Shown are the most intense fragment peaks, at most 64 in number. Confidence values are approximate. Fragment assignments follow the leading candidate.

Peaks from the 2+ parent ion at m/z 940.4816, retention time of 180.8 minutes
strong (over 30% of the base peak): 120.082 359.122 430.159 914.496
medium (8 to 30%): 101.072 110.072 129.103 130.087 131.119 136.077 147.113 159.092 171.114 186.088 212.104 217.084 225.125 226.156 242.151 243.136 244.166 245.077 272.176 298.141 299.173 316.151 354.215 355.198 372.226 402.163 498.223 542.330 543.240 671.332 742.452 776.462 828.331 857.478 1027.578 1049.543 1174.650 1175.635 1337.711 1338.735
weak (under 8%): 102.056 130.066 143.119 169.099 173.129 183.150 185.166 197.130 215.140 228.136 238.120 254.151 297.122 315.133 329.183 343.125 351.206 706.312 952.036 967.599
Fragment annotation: 101.07 [immonium Q] | 102.06 [immonium E] | 120.08 [immonium F] | 129.10 [y1-H2O] | 130.09 [y1-NH3] | 136.08 [immonium Y] | 143.12 [int(LG-CO)] | 147.11 [y1] | 171.11 [int(LG)] | 186.09 [int(NA)] | 217.08 [a2] | 226.16 [y2-H2O] | 242.15 [int(LQ)] | 244.17 [y2] | 245.08 [b2] | 297.12 [int(ENA-H2O)] | 298.14 [int(N[+0.9840]SL-H2O)] | 299.17 [int(NAI)] | 315.13 [int(ENA)] | 316.15 [int(N[+0.9840]SL)] | 354.22 [y3-H2O] | 355.20 [y3-NH3] | 359.12 [b3] | 372.23 [y3] | 402.16 [a4] | 430.16 [b4] | 542.33 [y5] | 543.24 [b5] | 706.31 [b6] | 742.45 [y7] | 857.48 [y8] | 914.50 [y9] | 1027.58 [y10] | 1174.65 [y11] | 1337.71 [y12]
Possible identities:
1. DENAIYFLGN[+0.9840]SLGLQPK - 99%
Formula: C85H130N20O28 | Calculated mass: 1878.9363 Da | Mass error: +6.5 ppm | Share of listed intensity explained: 75% | Backbone bonds with an ion: 13 of 16 | Protein: Kynureninase (KYNU, Q16719) | Protein positions: 65-81

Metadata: The sample was taken from Homo sapiens. Recorded for this sample: method: Q Exactive, LC-MS/MS. Peptides were produced with trypsin as the protease. Fragmentation method: HCD.